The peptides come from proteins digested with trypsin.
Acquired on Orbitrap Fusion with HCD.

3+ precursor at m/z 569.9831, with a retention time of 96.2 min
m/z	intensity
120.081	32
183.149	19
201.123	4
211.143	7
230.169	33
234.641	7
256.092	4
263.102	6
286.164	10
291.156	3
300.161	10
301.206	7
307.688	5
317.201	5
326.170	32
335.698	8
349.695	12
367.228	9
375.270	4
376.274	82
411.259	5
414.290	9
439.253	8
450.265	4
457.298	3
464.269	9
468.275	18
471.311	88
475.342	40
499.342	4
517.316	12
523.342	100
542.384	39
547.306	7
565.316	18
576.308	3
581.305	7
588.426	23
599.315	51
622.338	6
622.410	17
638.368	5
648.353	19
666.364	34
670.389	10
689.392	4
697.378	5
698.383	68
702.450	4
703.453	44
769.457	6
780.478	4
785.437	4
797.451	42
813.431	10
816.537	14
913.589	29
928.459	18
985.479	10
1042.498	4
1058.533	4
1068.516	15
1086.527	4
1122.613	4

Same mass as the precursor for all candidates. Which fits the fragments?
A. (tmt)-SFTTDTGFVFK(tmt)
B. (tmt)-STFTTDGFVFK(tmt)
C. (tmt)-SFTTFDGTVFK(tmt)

Answer C: (tmt)-SFTTFDGTVFK(tmt). b and y ions with a match: 8 for A, 7 for B and 12 for C.

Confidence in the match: very high
Annotation: 120.08 -> imm F, 230.17 -> intact tag, 317.20 -> b1, 376.27 -> y1, 439.25 -> y6-H2O^2+, 464.27 -> b2, 523.34 -> y2, 547.31 -> b3-H2O, 565.32 -> b3, 622.41 -> y3, 638.37 -> a4, 648.35 -> b4-H2O, 666.36 -> b4, 780.48 -> y5, 785.44 -> a5, 813.43 -> b5, 928.46 -> b6, 985.48 -> b7, 1058.53 -> a8, 1068.52 -> b8-H2O, 1086.53 -> b8